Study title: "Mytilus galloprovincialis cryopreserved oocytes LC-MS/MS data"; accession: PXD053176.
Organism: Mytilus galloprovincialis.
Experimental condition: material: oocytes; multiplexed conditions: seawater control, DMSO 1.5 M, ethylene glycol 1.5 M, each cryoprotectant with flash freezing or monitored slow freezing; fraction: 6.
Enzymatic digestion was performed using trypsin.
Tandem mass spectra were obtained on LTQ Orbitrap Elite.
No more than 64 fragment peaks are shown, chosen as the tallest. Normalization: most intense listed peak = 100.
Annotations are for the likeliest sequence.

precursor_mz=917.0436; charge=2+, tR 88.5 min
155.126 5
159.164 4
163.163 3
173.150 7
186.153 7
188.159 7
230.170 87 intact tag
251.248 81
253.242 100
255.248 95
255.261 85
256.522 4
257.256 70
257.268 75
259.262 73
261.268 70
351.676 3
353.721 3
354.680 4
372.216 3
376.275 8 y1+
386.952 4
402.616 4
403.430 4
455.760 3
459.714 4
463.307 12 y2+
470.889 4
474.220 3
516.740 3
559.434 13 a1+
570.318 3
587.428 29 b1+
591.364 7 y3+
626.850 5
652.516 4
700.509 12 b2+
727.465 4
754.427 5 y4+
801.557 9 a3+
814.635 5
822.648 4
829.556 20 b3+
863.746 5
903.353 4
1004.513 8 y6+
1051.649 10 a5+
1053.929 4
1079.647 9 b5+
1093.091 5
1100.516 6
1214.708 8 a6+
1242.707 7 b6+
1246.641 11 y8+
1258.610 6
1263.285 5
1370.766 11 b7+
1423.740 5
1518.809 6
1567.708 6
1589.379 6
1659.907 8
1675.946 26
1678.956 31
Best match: [TMT6plex]-K[TMT6plex]LESYYQSK[TMT6plex], probability 90%
Elemental formula: C76[13C]12H140N15[15N]3O23 | Intensity explained: 23% | Bond coverage: 7 of 8 | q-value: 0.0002 | Species: Mytilus galloprovincialis | Residues whose order the peaks leave open: S4-Y5